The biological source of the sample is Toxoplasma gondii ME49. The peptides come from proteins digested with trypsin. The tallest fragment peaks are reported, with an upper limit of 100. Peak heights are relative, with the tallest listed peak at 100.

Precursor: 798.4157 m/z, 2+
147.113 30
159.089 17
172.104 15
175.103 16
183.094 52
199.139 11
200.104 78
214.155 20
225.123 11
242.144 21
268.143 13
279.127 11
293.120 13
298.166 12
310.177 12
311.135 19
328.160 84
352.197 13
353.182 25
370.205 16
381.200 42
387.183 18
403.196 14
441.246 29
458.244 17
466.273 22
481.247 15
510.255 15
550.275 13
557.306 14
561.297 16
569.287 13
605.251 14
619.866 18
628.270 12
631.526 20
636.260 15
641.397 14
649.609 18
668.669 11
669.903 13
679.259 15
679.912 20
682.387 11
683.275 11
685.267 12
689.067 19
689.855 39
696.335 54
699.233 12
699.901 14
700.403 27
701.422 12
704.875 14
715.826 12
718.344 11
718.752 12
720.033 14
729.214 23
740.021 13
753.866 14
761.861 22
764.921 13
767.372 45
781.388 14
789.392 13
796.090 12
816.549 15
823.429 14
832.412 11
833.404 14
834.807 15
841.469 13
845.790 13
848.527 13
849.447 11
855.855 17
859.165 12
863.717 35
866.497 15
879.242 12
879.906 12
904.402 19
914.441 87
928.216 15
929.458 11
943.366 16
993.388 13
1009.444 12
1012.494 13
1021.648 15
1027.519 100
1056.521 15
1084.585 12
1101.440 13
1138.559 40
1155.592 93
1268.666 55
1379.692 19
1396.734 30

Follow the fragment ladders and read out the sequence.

Precursor at m/z 798.4157 and 2+, hence neutral mass 1594.817 Da.

y ions in order from the C-terminus, measured from water plus a proton (19.018):
y1 147.113: +128.095 = K
y2 310.177: +163.064 = Y
y4 510.255: +200.078 = a gap, perhaps A + E
y5 696.335: +186.080 = W
y6 767.372: +71.037 = A
y7 914.441: +147.069 = F
y8 1027.519: +113.078 = L/I
y9 1155.592: +128.073 = Q
y10 1268.666: +113.074 = L/I
y11 1396.734: +128.068 = Q
Intact peptide (MH+) less the final y ion: 199.09 = a gap, perhaps A + Q

b ladder as read from the N-terminus, with a proton (1.007) as the base:
b2 200.104: +199.097 = a gap, perhaps A + Q
b3 328.160: +128.056 = Q
b4 441.246: +113.086 = L/I
b6 682.387: +241.141 = a gap, perhaps L/I + Q

That gives <199.097>QLQLFAW<200.078>YK; these steps do not settle the rest. Mass does not tell L from I, so L stands for either.

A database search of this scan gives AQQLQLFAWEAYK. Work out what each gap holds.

199.097: AQ, 199.096 by calculation
200.078: EA, 200.080 by calculation
The peptide's calculated mass is 1594.814 Da.

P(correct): 0.99
Peak annotations:
1027.519 → y8
1155.592 → y9
914.441 → y7
328.160 → b3
200.104 → b2
1268.666 → y10
696.335 → y5
767.372 → y6
1138.559 → y9-NH3
689.855 → y11-H2O^2
1396.734 → y11
147.113 → y1
441.246 → b4
311.135 → b3-NH3
1379.692 → y11-NH3
510.255 → y4
569.287 → y9-H2O^2
310.177 → y2
682.387 → b6